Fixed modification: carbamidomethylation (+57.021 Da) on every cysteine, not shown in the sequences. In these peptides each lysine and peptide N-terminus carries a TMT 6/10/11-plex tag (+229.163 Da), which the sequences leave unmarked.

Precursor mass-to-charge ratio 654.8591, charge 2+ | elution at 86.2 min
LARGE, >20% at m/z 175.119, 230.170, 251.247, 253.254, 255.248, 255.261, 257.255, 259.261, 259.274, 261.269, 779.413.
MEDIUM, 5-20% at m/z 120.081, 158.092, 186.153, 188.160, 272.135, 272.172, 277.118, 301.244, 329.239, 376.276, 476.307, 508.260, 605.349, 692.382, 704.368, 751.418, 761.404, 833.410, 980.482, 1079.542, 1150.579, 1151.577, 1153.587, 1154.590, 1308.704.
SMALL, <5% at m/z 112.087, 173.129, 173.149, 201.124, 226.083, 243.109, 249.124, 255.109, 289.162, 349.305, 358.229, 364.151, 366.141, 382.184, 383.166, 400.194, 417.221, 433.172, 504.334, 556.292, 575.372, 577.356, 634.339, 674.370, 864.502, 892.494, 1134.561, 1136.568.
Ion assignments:
| m/z | ion |
|---|---|
| 175.119 | y(1) +R |
| 289.162 | y(2) +N |
| 417.221 | y(3) +Q |
| 704.368 | y(6) +SSI |
| 833.410 | y(7) +E |
| 980.482 | y(8) +F |
| 329.239 | b(1) +V |
| 476.307 | b(2) +F |
| 605.349 | b(3) +E |
| 692.382 | b(4) +S |
| 779.413 | b(5) +S |
| 892.494 | b(6) +I |
| 158.092 | y(1)-17 |
| 272.135 | y(2)-17 |
| 400.194 | y(3)-17 |
| 674.370 | b(4)-18 |
| 761.404 | b(5)-18 |
| 301.244 | a(1) |
| 577.356 | a(3) |
| 751.418 | a(5) |
| 864.502 | a(6) |
| 1308.704 | prec |
| 364.151 | FES internal |
| 112.087 | imm R-17 |
| 120.081 | imm F |
| 230.170 | cleaved tag |
Interpretation: VFESSIQNR
Certainty: very high, 99%
Modifications: only the fixed ones
Chemical formula: C54[13C]4H94N15[15N]O18
Share of listed intensity explained: 33%
Bonds covered: 8 of 8
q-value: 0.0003
Observed mass: 1307.704 Da
Order not fixed by the main ion series: none

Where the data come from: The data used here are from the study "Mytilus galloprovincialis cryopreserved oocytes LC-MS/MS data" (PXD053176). The biological material was derived from Mytilus galloprovincialis. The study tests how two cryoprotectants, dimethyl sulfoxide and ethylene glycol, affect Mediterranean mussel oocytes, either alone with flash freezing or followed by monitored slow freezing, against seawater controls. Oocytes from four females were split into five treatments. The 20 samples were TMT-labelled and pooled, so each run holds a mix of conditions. Conditions of this sample: material: oocytes; multiplexed conditions: seawater control, DMSO 1.5 M, ethylene glycol 1.5 M, each cryoprotectant with flash freezing or monitored slow freezing; fraction: 4. Peptides were generated by digestion with trypsin. Source instrument: LTQ Orbitrap Elite.